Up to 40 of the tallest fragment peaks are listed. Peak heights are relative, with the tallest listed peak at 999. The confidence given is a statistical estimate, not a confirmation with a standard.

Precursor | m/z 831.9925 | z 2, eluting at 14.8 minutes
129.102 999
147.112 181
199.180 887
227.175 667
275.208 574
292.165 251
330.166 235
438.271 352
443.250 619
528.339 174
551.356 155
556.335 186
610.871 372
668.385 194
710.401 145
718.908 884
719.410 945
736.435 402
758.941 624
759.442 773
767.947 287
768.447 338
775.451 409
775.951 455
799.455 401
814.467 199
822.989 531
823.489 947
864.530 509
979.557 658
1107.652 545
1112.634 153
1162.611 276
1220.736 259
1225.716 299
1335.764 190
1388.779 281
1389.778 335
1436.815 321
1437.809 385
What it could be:
#1 ILTDLKDKGQLYKK	very high
PTMs: none
Calculated mass: 1661.9716 Da
Matched intensity: 94%
Cleavages seen: 12 of 13
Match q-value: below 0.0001
Organism: Akkermansia muciniphila
Measured neutral mass: 1661.970 Da
Residues whose order the peaks leave open: G9-Q10
What each peak is:
147.112  y1
275.208  y2
438.271  y3
551.356  y4
736.435  y6
864.530  y7
979.557  y8
1107.652  y9
1220.736  y10
610.871  y10++
1335.764  y11
668.385  y11++
1436.815  y12
718.908  y12++
775.451  y13++
227.175  b2
443.250  b4
556.335  b5
799.455  b7
1112.634  b10
1225.716  b11
1388.779  b12
758.941  b13++
129.102  y1-H2O
719.410  y6-NH3
710.401  y12-NH3++
199.180  a2
528.339  a5
822.989  prec-H2O++
292.165  int(YK)
330.166  int(LTD)
759.442  b13++ iso1
775.951  y13++ iso1
823.489  prec-H2O++ iso1
1389.778  b12 iso1
1437.809  y12 iso1

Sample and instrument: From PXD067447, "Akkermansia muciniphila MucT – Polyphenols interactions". The biological material was derived from Akkermansia muciniphila ATCC BAA-835. Experimental condition: strain: MucT (ATCC BAA-835); material: cells; medium: basal medium; treatment: vehicle control; time: 21 h. Digestion of the proteins employed trypsin. The instrument was Orbitrap Exploris 480, and the fragmentation method was HCD.